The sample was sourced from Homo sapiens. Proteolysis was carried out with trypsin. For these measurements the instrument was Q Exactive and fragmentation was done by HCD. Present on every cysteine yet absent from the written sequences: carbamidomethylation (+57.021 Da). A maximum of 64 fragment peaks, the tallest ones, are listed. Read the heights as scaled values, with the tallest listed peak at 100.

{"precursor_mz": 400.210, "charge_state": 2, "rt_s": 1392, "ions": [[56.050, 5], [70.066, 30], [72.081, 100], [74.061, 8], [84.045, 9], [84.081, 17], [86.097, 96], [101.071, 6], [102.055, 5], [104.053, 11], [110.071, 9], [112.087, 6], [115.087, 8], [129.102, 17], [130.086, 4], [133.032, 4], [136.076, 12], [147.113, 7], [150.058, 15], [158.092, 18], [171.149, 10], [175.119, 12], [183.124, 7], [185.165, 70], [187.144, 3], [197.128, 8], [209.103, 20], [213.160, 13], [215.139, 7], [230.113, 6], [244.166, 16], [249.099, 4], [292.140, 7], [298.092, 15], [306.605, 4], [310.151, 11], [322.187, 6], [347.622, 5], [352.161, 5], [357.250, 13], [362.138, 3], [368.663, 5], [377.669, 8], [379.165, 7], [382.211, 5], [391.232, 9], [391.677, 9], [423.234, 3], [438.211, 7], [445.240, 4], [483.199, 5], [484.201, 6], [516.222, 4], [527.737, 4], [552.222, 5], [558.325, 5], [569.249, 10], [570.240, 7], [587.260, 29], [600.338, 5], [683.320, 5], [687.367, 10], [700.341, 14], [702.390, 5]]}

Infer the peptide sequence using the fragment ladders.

A precursor at m/z 400.210 with charge 2+ means a neutral mass of 798.405 Da.

y ladder as read from the C-terminus, with water plus a proton (19.018) as the base:
y1 150.058: +131.040 = M
y3 379.165: +229.107 = a gap, perhaps Q + T
y4 516.222: +137.057 = H
y5 587.260: +71.038 = A
y6 700.341: +113.081 = L/I
End of the y ladder to MH+: 99.07 = V

What the steps support is VLAH<gap 229.107>M; they leave the rest open. L = Leu or Ile.

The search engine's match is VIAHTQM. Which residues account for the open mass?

The gap of 229.107 is TQ, calculated 229.106.
Peptide mass: 798.406 Da (calculated).

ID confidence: 98%
Peak assignments: 72.08 (imm(V)) | 74.06 (imm(T)) | 84.05 (imm(Q-NH3)) | 86.10 (imm(L/I)) | 101.07 (imm(Q)) | 104.05 (imm(M)) | 110.07 (imm(H)) | 150.06 (y1) | 185.17 (a2) | 209.10 (internal AH) | 213.16 (b2) | 230.11 (internal TQ) | 292.14 (internal AHT-H2O) | 310.15 (internal AHT) | 322.19 (internal IAH) | 362.14 (y3-NH3) | 379.17 (y3) | 423.23 (internal IAHT) | 438.21 (internal AHTQ) | 516.22 (y4) | 569.25 (y5-H2O) | 570.24 (y5-NH3) | 587.26 (y5) | 683.32 (y6-NH3) | 700.34 (y6)